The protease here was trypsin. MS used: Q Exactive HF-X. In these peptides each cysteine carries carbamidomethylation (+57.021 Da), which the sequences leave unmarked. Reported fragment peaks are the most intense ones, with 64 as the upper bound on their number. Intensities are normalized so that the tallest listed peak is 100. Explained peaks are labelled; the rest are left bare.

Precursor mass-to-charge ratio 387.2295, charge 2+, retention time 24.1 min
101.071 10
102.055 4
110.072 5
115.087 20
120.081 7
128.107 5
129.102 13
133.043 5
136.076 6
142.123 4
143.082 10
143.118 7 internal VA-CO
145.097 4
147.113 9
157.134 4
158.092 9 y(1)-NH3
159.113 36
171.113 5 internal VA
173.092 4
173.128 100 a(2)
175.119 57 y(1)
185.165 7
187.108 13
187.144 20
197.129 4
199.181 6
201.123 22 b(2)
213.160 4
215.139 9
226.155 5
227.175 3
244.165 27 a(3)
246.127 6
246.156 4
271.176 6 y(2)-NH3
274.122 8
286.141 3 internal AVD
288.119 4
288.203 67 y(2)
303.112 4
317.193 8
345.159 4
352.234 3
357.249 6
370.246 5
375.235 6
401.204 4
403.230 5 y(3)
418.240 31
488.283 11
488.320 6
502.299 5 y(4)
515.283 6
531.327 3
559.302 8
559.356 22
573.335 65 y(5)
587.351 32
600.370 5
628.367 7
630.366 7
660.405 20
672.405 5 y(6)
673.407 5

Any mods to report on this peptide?
No, there is none to report.

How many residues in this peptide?
7 residues long.

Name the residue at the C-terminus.
Arginine, i.e. R.

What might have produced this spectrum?
  TVAVDLR | very high, 99%